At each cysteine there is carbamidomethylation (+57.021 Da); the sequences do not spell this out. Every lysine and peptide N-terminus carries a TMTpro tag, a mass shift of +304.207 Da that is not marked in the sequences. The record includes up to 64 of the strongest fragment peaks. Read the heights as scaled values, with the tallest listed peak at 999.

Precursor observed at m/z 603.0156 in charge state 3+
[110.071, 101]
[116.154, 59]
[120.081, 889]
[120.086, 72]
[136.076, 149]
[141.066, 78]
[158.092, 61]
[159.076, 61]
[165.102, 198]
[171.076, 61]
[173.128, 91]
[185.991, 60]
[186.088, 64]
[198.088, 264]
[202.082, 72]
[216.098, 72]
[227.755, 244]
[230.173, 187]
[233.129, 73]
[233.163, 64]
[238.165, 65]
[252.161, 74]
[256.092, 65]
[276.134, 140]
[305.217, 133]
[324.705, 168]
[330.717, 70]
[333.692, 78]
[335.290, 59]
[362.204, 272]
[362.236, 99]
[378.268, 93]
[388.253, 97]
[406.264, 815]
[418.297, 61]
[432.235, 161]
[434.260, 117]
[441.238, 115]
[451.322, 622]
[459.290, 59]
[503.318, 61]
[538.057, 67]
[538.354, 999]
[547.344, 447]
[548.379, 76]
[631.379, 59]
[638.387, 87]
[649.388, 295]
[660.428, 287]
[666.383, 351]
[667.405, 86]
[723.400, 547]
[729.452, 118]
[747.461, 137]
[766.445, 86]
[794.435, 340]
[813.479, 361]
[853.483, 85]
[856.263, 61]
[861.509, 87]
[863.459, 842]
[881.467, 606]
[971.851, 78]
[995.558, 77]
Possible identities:
- TPYGASIFQSK 0.99
Error: +4.3 ppm; Share of listed intensity explained: 65%; Bonds covered: 9 of 10; Observed mass: 1806.025 Da; Stretches of unproven order: F8-Q9
Annotated peaks: F immonium 120.081, Y immonium 136.076, internal-AS-H2O 141.066, internal-AS 159.076, internal-QS-H2O 198.088, internal-QS 216.098, internal-FQ 276.134, tag ion 305.217, y3-H2O^2 324.705, a1 378.268, b1 406.264, y1 451.322, b2 503.318, y2 538.354, a3 638.387, y3-NH3 649.388, b3 666.383, b4 723.400, a5 766.445, b5 794.435, y4 813.479, a6 853.483, b6-H2O 863.459, b6 881.467

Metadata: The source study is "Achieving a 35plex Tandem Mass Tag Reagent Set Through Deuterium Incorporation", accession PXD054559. The specimen is from Homo sapiens. Sample conditions: material: cells. For digestion, trypsin was used. The technique used to fragment the peptides was HCD.